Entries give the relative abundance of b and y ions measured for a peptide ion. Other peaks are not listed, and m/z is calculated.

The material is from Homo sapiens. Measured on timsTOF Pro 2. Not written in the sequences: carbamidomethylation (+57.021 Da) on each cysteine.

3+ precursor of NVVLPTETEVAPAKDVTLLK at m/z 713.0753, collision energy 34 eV
BEGIN PEAKS
  214.119		57 (b2)
  260.197		14 (y2)
  313.187		100 (b3)
  373.281		23 (y3)
  426.271		22 (b4)
  474.329		22 (y4)
  492.808		22 (y9^2+)
  528.327		28 (y10^2+)
  573.397		35 (y5)
  688.424		5 (y6)
  692.906		24 (y13^2+)
  725.401		13 (b14^2+)
  757.427		37 (y14^2+)
  807.951		14 (y15^2+)
  816.519		26 (y7)
  856.477		99 (y16^2+)
  913.019		25 (y17^2+)
  962.554		31 (y18^2+)
  984.609		52 (y9)
  1055.646		23 (y10)
  1154.714		21 (y11)
  1283.757		6 (y12)
  1384.805		12 (y13)
  1614.895		8 (y15)
END PEAKS

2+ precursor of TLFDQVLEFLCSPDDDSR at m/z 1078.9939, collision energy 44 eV
BEGIN PEAKS
  362.207		84 (b3)
  477.234		73 (b4)
  492.205		25 (y4)
  605.293		78 (b5)
  704.285		69 (y6)
  704.361		71 (b6)
  791.317		100 (y7)
  817.445		46 (b7)
  946.488		47 (b8)
  951.347		11 (y8)
  1064.431		28 (y9)
  1093.556		87 (b9)
  1206.641		25 (b10)
  1211.500		93 (y10)
  1340.542		12 (y11)
  1366.671		31 (b11)
  1453.626		45 (y12)
END PEAKS

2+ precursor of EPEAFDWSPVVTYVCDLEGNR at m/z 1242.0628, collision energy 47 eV
BEGIN PEAKS
  346.183		13 (y3)
  475.226		79 (y4)
  574.251		70 (b5)
  588.310		51 (y5)
  689.278		16 (b6)
  703.337		16 (y6)
  863.368		100 (y7)
  875.357		12 (b7)
  962.389		29 (b8)
  962.436		43 (y8)
  1125.499		28 (y9)
  1158.510		15 (b10)
  1226.547		12 (y10)
  1325.615		50 (y11)
  1521.690		13 (b13)
  1521.737		12 (y13)
  1608.769		52 (y14)
END PEAKS

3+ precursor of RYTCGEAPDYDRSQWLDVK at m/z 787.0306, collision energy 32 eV
BEGIN PEAKS
  246.181		90 (y2)
  655.330		74 (y10^2+)
  767.314		44 (b6)
  796.889		100 (y13^2+)
  1050.431		80 (b9)
  1057.455		54 (b17^2+)
END PEAKS